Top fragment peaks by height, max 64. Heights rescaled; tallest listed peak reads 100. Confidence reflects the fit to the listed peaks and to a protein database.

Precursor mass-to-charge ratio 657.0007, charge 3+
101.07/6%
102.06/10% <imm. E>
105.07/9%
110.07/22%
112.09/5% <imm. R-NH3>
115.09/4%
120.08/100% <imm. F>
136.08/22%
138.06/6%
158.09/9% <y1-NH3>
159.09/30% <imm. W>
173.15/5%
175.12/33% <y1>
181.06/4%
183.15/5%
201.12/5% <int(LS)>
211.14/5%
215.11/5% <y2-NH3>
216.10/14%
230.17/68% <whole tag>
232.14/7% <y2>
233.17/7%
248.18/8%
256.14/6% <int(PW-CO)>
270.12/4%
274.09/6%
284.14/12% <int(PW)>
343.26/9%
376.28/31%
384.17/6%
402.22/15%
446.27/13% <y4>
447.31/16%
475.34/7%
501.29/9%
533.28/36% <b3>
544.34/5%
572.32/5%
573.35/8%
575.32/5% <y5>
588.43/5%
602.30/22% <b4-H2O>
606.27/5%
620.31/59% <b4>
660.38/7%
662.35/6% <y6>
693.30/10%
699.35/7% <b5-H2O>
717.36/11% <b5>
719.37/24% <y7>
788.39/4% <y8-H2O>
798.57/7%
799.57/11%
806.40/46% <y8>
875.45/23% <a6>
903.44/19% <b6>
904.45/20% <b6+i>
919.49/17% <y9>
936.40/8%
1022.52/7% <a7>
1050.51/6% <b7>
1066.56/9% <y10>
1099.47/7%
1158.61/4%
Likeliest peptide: (+229.16)-TSDSPWFLSGSETLGR (prob. 99%)
PTMs: a TMT 6/10/11-plex tag on the N-terminus
Chemical formula: C84[13C]4H134N21[15N]O29
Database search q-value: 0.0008

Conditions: In terms of species, the sample is from Homo sapiens. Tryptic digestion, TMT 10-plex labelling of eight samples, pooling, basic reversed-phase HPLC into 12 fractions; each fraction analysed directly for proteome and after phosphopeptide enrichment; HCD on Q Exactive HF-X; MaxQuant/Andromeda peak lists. The sample: strain: iPSC line with NKX2-1 GFP and SFTPC tdTomato reporters; material: iPSC-derived alveolar epithelial type 2 cells; genotype: doxycycline-inducible KRAS G12D in AAVS1; extract: whole proteome; tmt mix: doxycycline vs vehicle. Peptides were produced with trypsin as the protease. The instrument was Q Exactive HF-X. Fragment peaks have been charge-reduced to 1+ wherever their charge could be determined.